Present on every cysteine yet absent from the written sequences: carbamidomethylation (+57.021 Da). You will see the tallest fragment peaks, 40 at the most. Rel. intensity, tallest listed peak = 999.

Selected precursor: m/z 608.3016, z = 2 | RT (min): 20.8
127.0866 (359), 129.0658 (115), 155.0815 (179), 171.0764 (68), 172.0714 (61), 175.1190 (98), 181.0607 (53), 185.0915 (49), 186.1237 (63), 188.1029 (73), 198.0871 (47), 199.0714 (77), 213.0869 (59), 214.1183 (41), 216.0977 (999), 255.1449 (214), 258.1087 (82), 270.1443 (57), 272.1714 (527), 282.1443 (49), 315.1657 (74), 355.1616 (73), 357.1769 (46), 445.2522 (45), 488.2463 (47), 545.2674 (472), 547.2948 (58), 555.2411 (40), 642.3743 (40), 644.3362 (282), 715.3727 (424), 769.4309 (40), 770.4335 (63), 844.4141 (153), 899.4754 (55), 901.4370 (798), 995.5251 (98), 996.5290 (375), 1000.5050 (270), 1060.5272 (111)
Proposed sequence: TNVGEAVGSEPR, confident
Mods: none
Calculated mass: 1214.5891 Da
Explained intensity: 72%
Backbone bonds with an ion: 9 of 11
Measured neutral mass: 1214.589 Da
Residues whose order the peaks leave open: T1-N2, S9-E10
Fragment matches: 175.1190 -> y1, 186.1237 -> int(NV-CO), 188.1029 -> a2, 198.0871 -> b2-H2O, 199.0714 -> b2-NH3, 214.1183 -> int(NV), 216.0977 -> b2, 255.1449 -> y2-NH3, 258.1087 -> int(GEA), 272.1714 -> y2, 315.1657 -> b3, 355.1616 -> b4-NH3, 357.1769 -> int(VGEA), 488.2463 -> y4, 545.2674 -> y5, 555.2411 -> b6-NH3, 644.3362 -> y6, 715.3727 -> y7, 844.4141 -> y8, 901.4370 -> y9, 1000.5050 -> y10

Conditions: Sample details: run type: standard. Precursors were fragmented using HCD. Sample: chemically synthesised peptides.